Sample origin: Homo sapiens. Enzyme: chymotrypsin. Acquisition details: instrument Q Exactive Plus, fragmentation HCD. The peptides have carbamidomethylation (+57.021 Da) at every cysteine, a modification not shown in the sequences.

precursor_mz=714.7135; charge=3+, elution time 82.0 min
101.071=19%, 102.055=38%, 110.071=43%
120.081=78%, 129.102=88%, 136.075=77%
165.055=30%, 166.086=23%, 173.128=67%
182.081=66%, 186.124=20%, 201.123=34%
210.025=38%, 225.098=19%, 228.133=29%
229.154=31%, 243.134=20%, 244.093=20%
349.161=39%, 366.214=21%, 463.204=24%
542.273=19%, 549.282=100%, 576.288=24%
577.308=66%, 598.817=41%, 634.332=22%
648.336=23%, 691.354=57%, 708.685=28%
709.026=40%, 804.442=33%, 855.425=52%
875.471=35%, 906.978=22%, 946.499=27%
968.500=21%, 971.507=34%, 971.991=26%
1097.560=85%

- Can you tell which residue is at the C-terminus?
  Residue: leucine or isoleucine (L/I).

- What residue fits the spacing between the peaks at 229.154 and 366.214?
  Here the gap is 137.060, a match for histidine (H) with its residue mass of 137.059.

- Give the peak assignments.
    229.15 y2 +PL
  366.21 y3 +H
  577.31 y5 +PN
  691.35 y6 +N
  804.44 y7 +I
  875.47 y8 +A
  946.50 y9 +A
  855.43 b7
  968.50 b8 +L
  1097.56 b9 +E
  549.28 b9^2+
  598.82 b10^2+ +V
  634.33 b11^2+ +A
  906.98 y16-NH3^2+
  709.03 parent-NH3^3+
  228.13 int. IN
  243.13 int. EL
  349.16 int. PNH
  463.20 int. NPNH
  101.07 imm(Q)
  102.06 imm(E)
  110.07 imm(H)

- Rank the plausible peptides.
  ALQREQELEVAAINPNHPL [firm]